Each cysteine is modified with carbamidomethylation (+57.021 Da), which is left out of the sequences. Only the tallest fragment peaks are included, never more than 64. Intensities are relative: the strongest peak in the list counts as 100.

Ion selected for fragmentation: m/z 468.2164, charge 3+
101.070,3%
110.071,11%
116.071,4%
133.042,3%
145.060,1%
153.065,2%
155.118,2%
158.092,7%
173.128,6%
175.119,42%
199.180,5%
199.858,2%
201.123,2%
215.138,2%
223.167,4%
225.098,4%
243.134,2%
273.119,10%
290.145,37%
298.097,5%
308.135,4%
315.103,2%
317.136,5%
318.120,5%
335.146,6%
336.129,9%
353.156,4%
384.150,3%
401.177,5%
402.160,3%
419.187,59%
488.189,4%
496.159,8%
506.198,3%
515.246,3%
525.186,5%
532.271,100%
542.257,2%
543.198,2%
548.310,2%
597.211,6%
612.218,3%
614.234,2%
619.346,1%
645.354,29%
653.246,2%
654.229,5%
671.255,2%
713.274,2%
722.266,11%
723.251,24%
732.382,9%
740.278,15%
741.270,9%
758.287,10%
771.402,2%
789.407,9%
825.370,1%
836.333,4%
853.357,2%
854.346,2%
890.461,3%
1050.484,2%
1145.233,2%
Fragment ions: y4 532.271 | y3 419.187 | y1 175.119 | y2 290.145 | y5 645.354 | b7-H2O 740.278 | imm(H) 110.071 | y2-NH3 273.119 | b7 758.287 | b6++ 336.129 | y6 732.382 | y7 789.407 | b4-NH3 496.159 | y1-NH3 158.092 | b5-NH3 597.211 | b3-H2O 335.146 | internal SL-CO 173.128 | y3-H2O 401.177 | b6-NH3 654.229 | internal HC 298.097 | b3 353.156 | internal SH 225.098 | y3-NH3 402.160 | imm(C(cam)) 133.042 | a1 101.070 | y8 890.461 | y4-NH3 515.246 | y9 1050.484 | b6-H2O 653.246 | b6 671.255 | b5 614.234 | internal LE 243.134 | internal SL 201.123 | b8-H2O 853.357 | internal LE-CO 215.138 | y7-H2O 771.402 | b8-NH3 854.346 | internal GS 145.060
Sequence: QSHCTGSLLEDR
Probability correct: 0.99
PTMs: only the fixed ones; Formula: C55H91N19O22S; Backbone bonds with an ion: 9 of 11; Protein match: DUF3800 domain-containing protein (G4LX23); Position in protein: 66-77; Precursor neutral mass: 1401.627 Da; Order taken from the database: Q1-H3

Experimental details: The analysed material came from Schistosoma mansoni. The sample: material: esophageal fragment of adult worm; time: adult, 45 days after mouse infection. Cleaved with trypsin. Which instrument? Q Exactive HF.